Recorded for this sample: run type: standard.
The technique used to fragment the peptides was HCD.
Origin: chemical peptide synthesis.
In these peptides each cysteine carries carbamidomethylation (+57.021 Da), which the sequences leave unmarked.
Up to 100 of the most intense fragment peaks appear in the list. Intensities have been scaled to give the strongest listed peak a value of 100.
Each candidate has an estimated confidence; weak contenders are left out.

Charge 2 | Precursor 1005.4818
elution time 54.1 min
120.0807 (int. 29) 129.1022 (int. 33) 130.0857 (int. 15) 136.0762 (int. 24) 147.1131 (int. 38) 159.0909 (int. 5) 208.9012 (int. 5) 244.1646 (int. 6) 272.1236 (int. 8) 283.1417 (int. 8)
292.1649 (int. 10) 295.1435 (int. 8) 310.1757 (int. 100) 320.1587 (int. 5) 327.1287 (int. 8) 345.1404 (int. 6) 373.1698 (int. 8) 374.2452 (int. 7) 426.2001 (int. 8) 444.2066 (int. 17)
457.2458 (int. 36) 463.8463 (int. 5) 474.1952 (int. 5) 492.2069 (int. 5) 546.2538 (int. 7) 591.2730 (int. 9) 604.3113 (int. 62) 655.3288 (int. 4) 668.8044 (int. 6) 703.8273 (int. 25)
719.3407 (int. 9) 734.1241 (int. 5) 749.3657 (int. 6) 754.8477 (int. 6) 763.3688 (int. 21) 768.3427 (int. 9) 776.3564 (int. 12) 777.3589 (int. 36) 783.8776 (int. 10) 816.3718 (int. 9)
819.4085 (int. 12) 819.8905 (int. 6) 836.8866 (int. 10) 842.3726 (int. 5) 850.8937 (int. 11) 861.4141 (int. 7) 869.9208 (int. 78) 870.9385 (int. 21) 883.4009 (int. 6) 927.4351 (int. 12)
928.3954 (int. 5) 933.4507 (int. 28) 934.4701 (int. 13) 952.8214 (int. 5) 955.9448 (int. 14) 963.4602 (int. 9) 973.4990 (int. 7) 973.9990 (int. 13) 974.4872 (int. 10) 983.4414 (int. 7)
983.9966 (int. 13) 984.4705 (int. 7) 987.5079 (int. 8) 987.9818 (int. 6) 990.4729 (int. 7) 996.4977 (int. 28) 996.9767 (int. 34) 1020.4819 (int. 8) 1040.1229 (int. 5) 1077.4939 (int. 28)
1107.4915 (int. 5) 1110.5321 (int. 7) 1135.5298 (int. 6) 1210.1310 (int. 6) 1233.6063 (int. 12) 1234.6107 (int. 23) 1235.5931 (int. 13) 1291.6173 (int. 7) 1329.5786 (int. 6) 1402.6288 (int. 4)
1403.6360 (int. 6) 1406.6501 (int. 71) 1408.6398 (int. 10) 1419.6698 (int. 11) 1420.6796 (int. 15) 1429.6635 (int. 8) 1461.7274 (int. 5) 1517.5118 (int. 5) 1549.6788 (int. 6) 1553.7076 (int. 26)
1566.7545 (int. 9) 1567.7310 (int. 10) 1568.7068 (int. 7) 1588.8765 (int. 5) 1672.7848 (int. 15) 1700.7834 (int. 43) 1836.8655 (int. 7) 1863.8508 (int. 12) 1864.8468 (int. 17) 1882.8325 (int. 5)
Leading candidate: VGDTAFWRGPFGDFFYK
Probability correct: 99%
PTMs: none
Formula: C99H128N22O24
Theoretical neutral mass: 2008.9472 Da
Bonds covered: 15 of 16
Stretches of unproven order: P10-F11
Assigned peaks: 310.1757 = y2, 869.9208 = y14++, 1406.6501 = b13, 604.3113 = y4, 1700.7834 = b15, 147.1131 = y1, 457.2458 = y3, 777.3589 = b7, 996.9767 = prec-NH3++, 129.1022 = a2, 120.0807 = immonium F, 1077.4939 = y9, 933.4507 = b8, 1553.7076 = b14, 703.8273 = b13++, 136.0762 = immonium Y, 1234.6107 = b11, 1864.8468 = b16 M+1, 444.2066 = b5, 130.0857 = y1-NH3, 1420.6796 = y11 M+1, 1672.7848 = a15, 955.9448 = y16++, 776.3564 = y6, 1233.6063 = y10, 1863.8508 = b16, 927.4351 = y15++, 819.4085 = y13++, 850.8937 = b15++, 1419.6698 = y11, 783.8776 = y12++, 292.1649 = y2-H2O, 1566.7545 = y12, 719.3407 = y5, 768.3427 = b14-H2O++, 591.2730 = b6, 272.1236 = b3, 295.1435 = internal FF, 426.2001 = b5-H2O, 1020.4819 = y8, 373.1698 = b4, 990.4729 = b9, 1291.6173 = b12, 1836.8655 = y15-NH3, 861.4141 = y14-NH3++, 749.3657 = a7, 345.1404 = internal GDTA, 159.0909 = immonium W, 320.1587 = internal TAF, 842.3726 = b15-NH3++